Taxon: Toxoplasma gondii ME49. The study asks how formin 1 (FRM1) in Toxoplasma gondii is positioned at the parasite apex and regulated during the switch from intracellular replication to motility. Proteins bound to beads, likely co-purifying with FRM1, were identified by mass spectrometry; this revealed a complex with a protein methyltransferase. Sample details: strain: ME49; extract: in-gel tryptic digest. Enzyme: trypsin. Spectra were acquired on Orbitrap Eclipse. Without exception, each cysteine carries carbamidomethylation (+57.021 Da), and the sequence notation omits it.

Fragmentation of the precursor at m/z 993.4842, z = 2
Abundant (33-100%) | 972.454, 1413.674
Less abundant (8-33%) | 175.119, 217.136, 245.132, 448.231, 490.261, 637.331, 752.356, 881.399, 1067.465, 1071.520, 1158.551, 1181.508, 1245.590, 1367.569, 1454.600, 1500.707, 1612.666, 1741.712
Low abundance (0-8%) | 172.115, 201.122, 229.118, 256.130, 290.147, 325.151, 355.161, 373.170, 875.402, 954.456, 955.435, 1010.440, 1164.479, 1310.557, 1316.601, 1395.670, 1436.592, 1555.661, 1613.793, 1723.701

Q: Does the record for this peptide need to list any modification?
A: No.

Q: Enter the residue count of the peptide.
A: Residue count: 20.

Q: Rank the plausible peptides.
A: VEGSISPASSVPPSAGDSWR - high

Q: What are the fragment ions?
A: y1 = 175.119 | a2 = 201.122 | b2 = 229.118 | internal SPA = 256.130 | b4-18 = 355.161 | b4 = 373.170 | y3 = 448.231 | y8 = 875.402 | y9-17 = 955.435 | y9 = 972.454 | y10 = 1071.520 | y11 = 1158.551 | y12 = 1245.590 | y14-18 = 1395.670 | y14 = 1413.674 | y15 = 1500.707 | y16 = 1613.793
Likely interfering peptide: MLEGTSGENGEEDFSIDR (2+), giving b2 = 245.132 | y2 = 290.147 | y4 = 490.261 | y5 = 637.331 | y6 = 752.356 | y7 = 881.399 | y8 = 1010.440 | y9 = 1067.465 | y10 = 1181.508 | y11 = 1310.557 | y12 = 1367.569 | y13 = 1454.600 | y15 = 1612.666 | y16 = 1741.712